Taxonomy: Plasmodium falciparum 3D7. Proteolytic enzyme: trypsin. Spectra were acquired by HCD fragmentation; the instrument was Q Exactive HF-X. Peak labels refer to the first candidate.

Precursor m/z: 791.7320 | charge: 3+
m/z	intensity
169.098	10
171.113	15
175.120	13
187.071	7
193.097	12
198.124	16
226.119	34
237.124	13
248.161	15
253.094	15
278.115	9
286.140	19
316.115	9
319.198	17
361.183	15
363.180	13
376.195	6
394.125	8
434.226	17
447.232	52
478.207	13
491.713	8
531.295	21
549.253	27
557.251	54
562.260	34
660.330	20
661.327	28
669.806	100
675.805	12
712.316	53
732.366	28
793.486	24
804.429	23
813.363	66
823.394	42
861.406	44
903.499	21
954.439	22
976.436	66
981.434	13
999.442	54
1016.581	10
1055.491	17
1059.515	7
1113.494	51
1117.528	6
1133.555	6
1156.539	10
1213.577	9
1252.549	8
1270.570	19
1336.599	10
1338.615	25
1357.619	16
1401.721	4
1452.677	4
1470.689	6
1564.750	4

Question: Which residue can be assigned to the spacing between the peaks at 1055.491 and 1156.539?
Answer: For a gap of 101.048, the match is threonine (T), with residue mass 101.048.

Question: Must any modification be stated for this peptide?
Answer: No reportable modification.

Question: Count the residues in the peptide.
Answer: The peptide is 22 residues long.

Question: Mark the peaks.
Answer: 175.120 -> y1, 361.183 -> y3, 531.295 -> y5, 660.330 -> y6, 823.394 -> y7, 954.439 -> y8, 1055.491 -> y9, 1156.539 -> y10, 1270.570 -> y12, 1357.619 -> y13, 1470.689 -> y14, 804.429 -> b7, 903.499 -> b8, 1016.581 -> b9, 1252.549 -> y12-18, 1452.677 -> y14-18, 226.119 -> b2-18, 1401.721 -> b14-18

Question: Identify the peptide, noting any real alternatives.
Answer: {"KDLYGNIVLSGGTTMYEGIGER": "99%"}